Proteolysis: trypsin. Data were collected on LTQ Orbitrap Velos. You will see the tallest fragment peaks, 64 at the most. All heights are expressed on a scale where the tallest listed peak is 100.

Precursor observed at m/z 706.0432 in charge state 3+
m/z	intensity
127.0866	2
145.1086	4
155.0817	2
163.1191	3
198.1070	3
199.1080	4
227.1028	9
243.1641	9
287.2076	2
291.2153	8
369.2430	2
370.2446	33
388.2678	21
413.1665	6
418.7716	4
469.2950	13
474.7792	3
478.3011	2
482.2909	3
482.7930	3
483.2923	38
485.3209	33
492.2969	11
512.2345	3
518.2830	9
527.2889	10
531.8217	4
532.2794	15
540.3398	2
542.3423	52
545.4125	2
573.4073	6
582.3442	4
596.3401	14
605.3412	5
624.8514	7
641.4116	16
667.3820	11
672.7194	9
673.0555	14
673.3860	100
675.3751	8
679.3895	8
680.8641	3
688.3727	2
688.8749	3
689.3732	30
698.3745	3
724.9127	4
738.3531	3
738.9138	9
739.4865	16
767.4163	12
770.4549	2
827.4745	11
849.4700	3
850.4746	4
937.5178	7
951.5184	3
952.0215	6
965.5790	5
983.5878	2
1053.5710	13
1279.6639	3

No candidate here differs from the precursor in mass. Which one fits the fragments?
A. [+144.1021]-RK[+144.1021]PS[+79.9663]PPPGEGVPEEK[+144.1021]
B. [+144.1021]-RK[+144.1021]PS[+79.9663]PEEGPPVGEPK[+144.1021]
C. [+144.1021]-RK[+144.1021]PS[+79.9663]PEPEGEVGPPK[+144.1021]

C, peptide [+144.1021]-RK[+144.1021]PS[+79.9663]PEPEGEVGPPK[+144.1021]. The counts of b and y ions that match are 4 for A, 10 for B and 14 for C.

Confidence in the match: 99%
Assigned peaks: 291.22 -> y1 +K[+144.1021]; 388.27 -> y2 +P; 485.32 -> y3 +P; 243.16 -> y3++; 542.34 -> y4 +G; 641.41 -> y5 +V; 770.45 -> y6 +E; 827.47 -> y7 +G; 1053.57 -> y9 +PE; 527.29 -> y9++; 1279.66 -> y11 +PE; 573.41 -> b2 +[+144.1021]-RK[+144.1021]; 287.21 -> b2++; 532.28 -> b6++; 518.28 -> y9-H2O++; 739.49 -> b4-H3PO4; 370.24 -> b4-H3PO4++; 418.77 -> b5-H3PO4++; 965.58 -> b6-H3PO4; 483.29 -> b6-H3PO4++; 531.82 -> b7-H3PO4++; 596.34 -> b8-H3PO4++; 624.85 -> b9-H3PO4++; 689.37 -> b10-H3PO4++; 738.91 -> b11-H3PO4++; 767.42 -> b12-H3PO4++; 545.41 -> a2; 673.39 -> precursor-H3PO4+++; 127.09 -> int GP-CO; 155.08 -> int GP; 199.11 -> int PE-CO; 227.10 -> int PE; 413.17 -> int EPEG; 512.23 -> int PEGEV; 145.11 -> tag ion